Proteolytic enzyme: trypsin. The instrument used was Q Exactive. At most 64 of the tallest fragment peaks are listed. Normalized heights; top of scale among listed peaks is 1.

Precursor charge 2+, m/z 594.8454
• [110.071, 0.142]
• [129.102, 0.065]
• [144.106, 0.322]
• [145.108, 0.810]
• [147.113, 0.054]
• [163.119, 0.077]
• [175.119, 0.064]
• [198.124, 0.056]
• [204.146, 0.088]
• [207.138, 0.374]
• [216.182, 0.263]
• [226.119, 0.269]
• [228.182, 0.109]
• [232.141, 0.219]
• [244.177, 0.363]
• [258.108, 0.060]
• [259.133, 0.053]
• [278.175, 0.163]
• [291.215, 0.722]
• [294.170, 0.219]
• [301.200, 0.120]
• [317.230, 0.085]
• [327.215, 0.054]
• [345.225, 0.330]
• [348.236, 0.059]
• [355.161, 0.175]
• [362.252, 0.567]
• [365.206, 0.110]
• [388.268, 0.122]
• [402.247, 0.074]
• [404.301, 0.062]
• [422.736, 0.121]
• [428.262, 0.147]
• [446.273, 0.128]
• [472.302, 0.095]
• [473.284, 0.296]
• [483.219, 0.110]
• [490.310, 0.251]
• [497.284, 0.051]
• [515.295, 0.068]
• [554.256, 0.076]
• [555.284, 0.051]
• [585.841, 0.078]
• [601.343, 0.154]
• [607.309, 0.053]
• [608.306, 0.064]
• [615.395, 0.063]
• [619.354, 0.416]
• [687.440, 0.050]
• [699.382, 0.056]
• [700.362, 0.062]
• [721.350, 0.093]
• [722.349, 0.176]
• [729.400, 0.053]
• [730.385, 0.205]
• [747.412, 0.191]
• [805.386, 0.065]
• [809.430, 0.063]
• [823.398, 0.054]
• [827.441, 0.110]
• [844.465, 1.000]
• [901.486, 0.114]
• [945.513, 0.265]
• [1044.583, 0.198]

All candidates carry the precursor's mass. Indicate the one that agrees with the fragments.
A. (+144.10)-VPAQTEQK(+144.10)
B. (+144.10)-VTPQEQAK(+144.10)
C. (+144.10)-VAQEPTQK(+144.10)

Answer: B
The b and y ions that match come to 3 for A, 12 for B and 3 for C.

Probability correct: 99%
Interpreted peaks:
mz,ion
145.108,whole tag
198.124,int. PQ-CO
216.182,a1+
226.119,int. PQ
244.177,b1+
258.108,int. QE
291.215,y1+
317.230,a2+
327.215,b2-H2O+
345.225,b2+
355.161,int. PQE
362.252,y2+
365.206,y5-H2O++
422.736,y6++
472.302,y3-H2O+
473.284,y3-NH3+
483.219,int. PQEQ
490.310,y3+
554.256,int. PQEQA
585.841,parent-H2O++
601.343,y4-H2O+
619.354,y4+
699.382,b5+
729.400,y5-H2O+
730.385,y5-NH3+
747.412,y5+
809.430,b6-H2O+
827.441,b6+
844.465,y6+
945.513,y7+